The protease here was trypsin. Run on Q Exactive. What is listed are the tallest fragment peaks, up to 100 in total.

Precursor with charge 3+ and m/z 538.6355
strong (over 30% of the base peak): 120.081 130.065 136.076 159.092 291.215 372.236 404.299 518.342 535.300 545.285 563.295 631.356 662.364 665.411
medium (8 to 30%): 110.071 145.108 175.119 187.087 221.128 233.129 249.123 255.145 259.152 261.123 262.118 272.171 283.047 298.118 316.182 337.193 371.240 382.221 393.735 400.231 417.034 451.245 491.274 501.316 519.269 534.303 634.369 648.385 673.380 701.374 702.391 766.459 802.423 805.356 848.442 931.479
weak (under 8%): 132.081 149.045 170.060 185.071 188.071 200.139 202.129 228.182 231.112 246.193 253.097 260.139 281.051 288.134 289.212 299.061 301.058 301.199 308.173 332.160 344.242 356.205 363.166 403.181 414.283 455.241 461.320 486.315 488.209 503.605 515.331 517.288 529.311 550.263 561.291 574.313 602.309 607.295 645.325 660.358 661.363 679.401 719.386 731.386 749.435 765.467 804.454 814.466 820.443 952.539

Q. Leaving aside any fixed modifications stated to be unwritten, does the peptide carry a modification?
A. Yes, the peptide is modified: an iTRAQ 4-plex tag on the N-terminus and an iTRAQ 4-plex tag on K11.

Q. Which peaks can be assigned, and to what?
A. 291.215 = y1; 404.299 = y2; 518.342 = y3; 665.411 = y4; 766.459 = y5; 952.539 = y6; 202.129 = b1; 400.231 = b3; 563.295 = b4; 662.364 = b5; 848.442 = b6; 501.316 = y3-NH3; 648.385 = y4-NH3; 749.435 = y5-NH3; 382.221 = b3-H2O; 545.285 = b4-H2O; 931.479 = b7-H2O; 372.236 = a3; 535.300 = a4; 634.369 = a5; 820.443 = a6; 221.128 = internal TF-CO; 231.112 = internal TF-H2O; 249.123 = internal TF; 260.139 = internal WT-CO; 262.118 = internal FN; 288.134 = internal WT; 363.166 = internal TFN; 550.263 = internal TYVW; 120.081 = immonium F; 136.076 = immonium Y; 159.092 = immonium W; 145.108 = cleaved tag

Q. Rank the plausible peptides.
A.
- [+144.1021]-GPTYVWTFNLK[+144.1021] (confidence 0.99)